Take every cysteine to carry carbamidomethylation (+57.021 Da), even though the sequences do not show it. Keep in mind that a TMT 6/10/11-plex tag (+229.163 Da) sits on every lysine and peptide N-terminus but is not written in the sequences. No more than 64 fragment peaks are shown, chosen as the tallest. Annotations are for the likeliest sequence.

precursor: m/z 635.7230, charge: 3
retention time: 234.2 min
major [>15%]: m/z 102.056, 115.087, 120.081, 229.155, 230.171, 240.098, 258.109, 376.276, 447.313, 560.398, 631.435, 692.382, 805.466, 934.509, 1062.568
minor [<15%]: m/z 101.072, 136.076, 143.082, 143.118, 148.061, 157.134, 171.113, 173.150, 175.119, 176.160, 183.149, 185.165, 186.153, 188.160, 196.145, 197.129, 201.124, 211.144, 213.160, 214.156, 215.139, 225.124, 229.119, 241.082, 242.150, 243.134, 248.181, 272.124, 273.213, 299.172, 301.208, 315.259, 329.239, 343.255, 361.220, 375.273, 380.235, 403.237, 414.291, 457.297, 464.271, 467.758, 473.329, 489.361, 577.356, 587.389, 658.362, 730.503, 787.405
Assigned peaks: 376.276 (y1+), 447.313 (y2+), 560.398 (y3+), 631.435 (y4+), 730.503 (y5+), 301.208 (b1+), 464.271 (b2+), 577.356 (b3+), 692.382 (b4+), 805.466 (b5+), 934.509 (b6+), 1062.568 (b7+), 273.213 (a1+), 143.118 (int VA-CO), 171.113 (int VA), 185.165 (int IV-CO), 201.124 (int LD-CO), 213.160 (int IV), 214.156 (int QI-CO), 215.139 (int IE-CO), 225.124 (int IE-H2O), 229.119 (int LD), 240.098 (int EQ-H2O), 242.150 (int QI), 243.134 (int IE), 258.109 (int EQ), 101.072 (Q immonium), 102.056 (E immonium), 136.076 (Y immonium), 230.171 (tag ion)
Rank 1: AYLDIEQIVALAK
Probability: 99%
Mods: only the fixed ones
Chemical formula: C83[13C]8H151N17[15N]2O24
Theoretical neutral mass: 1904.1388 Da
Precursor mass error: +4.4 ppm
Explained intensity: 75%
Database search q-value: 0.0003
Residues the ladder does not order: none

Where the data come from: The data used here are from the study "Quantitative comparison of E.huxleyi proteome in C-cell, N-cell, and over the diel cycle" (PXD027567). Sample from Emiliania huxleyi. For digestion, trypsin was used. Spectra were acquired by HCD fragmentation; the instrument was Q Exactive HF.